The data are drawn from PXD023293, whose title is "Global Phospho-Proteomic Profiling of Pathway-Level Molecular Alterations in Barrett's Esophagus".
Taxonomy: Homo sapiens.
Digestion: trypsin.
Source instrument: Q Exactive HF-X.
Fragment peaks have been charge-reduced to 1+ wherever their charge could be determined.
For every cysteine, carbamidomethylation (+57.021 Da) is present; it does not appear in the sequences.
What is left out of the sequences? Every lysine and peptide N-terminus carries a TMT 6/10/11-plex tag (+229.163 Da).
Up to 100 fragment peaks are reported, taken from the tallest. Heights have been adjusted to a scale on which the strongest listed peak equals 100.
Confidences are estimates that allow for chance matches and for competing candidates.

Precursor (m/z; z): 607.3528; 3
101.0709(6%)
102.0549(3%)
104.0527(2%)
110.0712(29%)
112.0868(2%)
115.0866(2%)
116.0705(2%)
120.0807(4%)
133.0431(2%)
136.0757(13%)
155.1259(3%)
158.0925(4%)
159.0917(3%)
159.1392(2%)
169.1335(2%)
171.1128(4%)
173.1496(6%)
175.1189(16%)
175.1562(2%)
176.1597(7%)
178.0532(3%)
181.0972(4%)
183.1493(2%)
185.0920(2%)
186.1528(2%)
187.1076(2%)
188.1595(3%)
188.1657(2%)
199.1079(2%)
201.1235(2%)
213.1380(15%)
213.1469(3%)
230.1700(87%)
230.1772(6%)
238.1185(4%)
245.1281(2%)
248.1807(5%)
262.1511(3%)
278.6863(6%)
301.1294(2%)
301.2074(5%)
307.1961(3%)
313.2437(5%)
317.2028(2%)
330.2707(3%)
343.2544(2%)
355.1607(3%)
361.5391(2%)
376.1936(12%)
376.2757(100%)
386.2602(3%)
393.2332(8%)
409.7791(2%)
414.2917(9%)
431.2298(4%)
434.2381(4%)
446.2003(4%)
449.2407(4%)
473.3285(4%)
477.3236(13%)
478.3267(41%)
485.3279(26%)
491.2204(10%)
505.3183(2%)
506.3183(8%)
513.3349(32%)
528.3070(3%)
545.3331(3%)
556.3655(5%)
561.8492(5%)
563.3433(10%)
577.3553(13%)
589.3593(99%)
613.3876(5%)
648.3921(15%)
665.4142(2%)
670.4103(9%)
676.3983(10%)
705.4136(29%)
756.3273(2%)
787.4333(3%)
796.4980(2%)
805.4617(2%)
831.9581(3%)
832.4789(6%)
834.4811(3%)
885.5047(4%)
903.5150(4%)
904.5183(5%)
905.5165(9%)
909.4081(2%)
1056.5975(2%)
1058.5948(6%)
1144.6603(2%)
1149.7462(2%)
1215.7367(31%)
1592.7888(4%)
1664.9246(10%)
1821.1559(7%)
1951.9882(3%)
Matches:
1. YLAAGPTIQYHK: very strong
Modified residues: only the fixed ones | Elemental formula: C80[13C]8H136N18[15N]2O21 | Error: -1.8 ppm | Matched intensity: 45% | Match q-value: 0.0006 | Residues whose order the peaks leave open: P6-T7, I8-Q9
Matched peaks: 101.0709 is immonium Q, 110.0712 is immonium H, 136.0757 is immonium Y, 230.1700 is cleaved tag, 376.2757 is y1, 393.2332 is b1, 478.3267 is a2, 506.3183 is b2, 513.3349 is y2, 577.3553 is b3, 648.3921 is b4, 676.3983 is y3, 705.4136 is b5, 787.4333 is y4-NH3, 885.5047 is b7-H2O, 903.5150 is b7, 1144.6603 is b9